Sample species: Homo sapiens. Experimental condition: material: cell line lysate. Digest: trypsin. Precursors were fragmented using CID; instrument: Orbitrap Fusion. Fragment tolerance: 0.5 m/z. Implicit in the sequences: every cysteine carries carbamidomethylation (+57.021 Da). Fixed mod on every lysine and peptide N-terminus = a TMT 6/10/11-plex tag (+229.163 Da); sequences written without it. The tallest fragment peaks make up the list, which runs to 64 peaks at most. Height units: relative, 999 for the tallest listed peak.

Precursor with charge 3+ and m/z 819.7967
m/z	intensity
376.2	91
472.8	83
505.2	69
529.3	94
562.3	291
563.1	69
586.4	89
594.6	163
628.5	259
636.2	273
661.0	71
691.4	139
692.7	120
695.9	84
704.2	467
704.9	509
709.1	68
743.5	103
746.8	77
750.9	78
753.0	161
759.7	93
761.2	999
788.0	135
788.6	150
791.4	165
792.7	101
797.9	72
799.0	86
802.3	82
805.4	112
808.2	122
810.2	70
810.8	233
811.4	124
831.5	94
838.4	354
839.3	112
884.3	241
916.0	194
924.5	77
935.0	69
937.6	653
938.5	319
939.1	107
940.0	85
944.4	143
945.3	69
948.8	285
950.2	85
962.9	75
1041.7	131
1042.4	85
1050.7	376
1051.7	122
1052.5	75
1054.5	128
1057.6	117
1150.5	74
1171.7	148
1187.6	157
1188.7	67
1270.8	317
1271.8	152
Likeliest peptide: VEANSTLLNVHIVFEGEK - 0.99
Formula: C105[13C]8H183N25[15N]2O33
Calculated monoisotopic mass: 2456.3681 Da
Intensity explained: 62%
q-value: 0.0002
Protein's organism: Homo sapiens
Neutral mass: 2456.368 Da
Fragment matches:
376.2: y1
505.2: y2
529.3: b3
562.3: y3
563.1: y3 iso1
586.4: b9++
636.2: b10++
691.4: y4
704.2: b11++
761.2: b12++
810.8: b13++
831.5: b6
838.4: y5
839.3: y5 iso1
884.3: b14++
937.6: y6
938.5: y6 iso1
944.4: b7
945.3: b7 iso1
948.8: b15++
1041.7: b17++
1050.7: y7
1051.7: y7 iso1
1057.6: b8
1171.7: b9
1187.6: y8
1188.7: y8 iso1
1270.8: b10
1271.8: b10 iso1